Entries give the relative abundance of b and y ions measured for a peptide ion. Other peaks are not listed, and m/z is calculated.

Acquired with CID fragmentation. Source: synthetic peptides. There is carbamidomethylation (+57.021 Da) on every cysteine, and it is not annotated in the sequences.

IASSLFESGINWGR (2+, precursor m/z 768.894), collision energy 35
232.140 6 y2
272.160 2 b3
359.193 5 b4
418.220 16 y3
459.725 2 y8++
472.277 14 b5
532.263 59 y4
533.259 10 y9++
589.801 2 y10++
619.345 15 b6
633.317 4 y11++
645.347 16 y5
676.833 23 y12++
702.368 58 y6
712.352 12 y13++
748.388 19 b7
789.400 66 y7
835.420 8 b8
892.441 8 b9
918.443 59 y8
1005.525 23 b10
1065.511 100 y9
1119.568 13 b11
1178.595 10 y10
1265.627 7 y11
1305.647 18 b12
1352.659 7 y12
1362.669 5 b13

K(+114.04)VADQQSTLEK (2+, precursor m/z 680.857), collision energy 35
276.155 10 y2
289.163 18 y5++
328.672 6 b5++
342.214 31 b2
353.193 1 y6++
389.239 29 y3
392.701 9 b6++
413.251 47 b3
417.222 7 y7++
436.217 6 b7++
474.735 18 y8++
486.741 12 b8++
490.287 49 y4
510.254 24 y9++
528.278 20 b4
543.283 26 b9++
559.788 46 y10++
577.319 8 y5
607.804 20 b10++
656.336 30 b5
705.378 100 y6
784.395 1 b6
833.436 9 y7
871.427 94 b7
948.463 68 y8
972.474 50 b8
1019.500 41 y9
1085.559 8 b9
1118.569 11 y10
1214.601 38 b10

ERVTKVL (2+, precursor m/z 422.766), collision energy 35
132.102 2 y1
231.170 16 y2
286.151 2 b2
307.685 1 b5++
357.219 100 b6++
358.245 28 y6++
359.265 3 y3
385.219 2 b3
486.267 6 b4
559.381 2 y5
614.362 44 b5
713.430 8 b6

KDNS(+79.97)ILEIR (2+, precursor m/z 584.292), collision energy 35
175.119 9 y1
244.129 20 b2
263.089 1 b4++
265.668 5 y4++
288.203 96 y2
322.211 9 y5++
358.172 16 b3
376.173 14 b6++
405.710 2 y6++
417.246 39 y3
462.731 16 y7++
497.236 9 b8++
520.245 24 y8++
530.330 100 y4
638.255 3 b5
643.414 35 y5
751.339 20 b6
810.412 14 y6
880.381 38 b7
924.455 17 y7
993.465 12 b8
1039.482 18 y8

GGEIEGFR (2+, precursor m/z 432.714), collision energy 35
175.119 6 y1
244.093 29 b3
254.629 1 y4++
311.171 5 y5++
322.187 7 y2
357.177 39 b4
375.693 8 y6++
379.209 82 y3
404.203 3 y7++
486.219 39 b5
508.251 100 y4
543.241 4 b6
621.336 47 y5
690.309 4 b7
750.378 3 y6